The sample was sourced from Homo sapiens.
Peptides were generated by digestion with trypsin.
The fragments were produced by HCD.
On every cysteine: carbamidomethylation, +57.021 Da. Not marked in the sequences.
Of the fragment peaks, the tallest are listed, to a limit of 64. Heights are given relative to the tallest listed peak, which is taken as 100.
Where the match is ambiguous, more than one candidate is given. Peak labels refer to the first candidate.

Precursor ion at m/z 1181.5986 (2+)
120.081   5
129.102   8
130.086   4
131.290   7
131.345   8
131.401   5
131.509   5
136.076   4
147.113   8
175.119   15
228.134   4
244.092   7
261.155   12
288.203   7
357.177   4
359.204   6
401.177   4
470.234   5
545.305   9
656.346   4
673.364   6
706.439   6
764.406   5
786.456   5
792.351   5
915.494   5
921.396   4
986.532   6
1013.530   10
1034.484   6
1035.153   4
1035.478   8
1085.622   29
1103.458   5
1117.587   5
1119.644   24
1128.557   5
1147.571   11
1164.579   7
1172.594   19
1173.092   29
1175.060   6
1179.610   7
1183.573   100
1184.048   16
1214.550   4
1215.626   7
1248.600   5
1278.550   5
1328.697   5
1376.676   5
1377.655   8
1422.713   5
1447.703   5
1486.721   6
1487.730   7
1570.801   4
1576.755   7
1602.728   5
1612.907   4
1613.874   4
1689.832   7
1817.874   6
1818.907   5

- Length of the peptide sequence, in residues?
  Length: 20 residues.

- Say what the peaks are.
  147.113: y1 +K; 261.155: y2 +N; 545.305: y5 +GNI; 673.364: y6 +Q; 786.456: y7 +I; 915.494: y8 +E; 986.532: y9 +A; 1215.626: y11 +TQ; 1328.697: y12 +L; 401.177: b3 +ERD; 792.351: b6 +VYE; 921.396: b7 +E; 1034.484: b8 +L; 1147.571: b9 +L; 1248.600: b10 +T; 1376.676: b11 +Q; 1447.703: b12 +A; 1576.755: b13 +E; 1689.832: b14 +I; 1817.874: b15 +Q; 129.102: y1-H2O; 130.086: y1-NH3; 656.346: y6-NH3; 1172.594: parent-H2O^2+; 1173.092: parent-NH3^2+; 136.076: immonium Y

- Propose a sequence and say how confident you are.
  ERDVYEELLTQAEIQGNINK
Confidence: 99%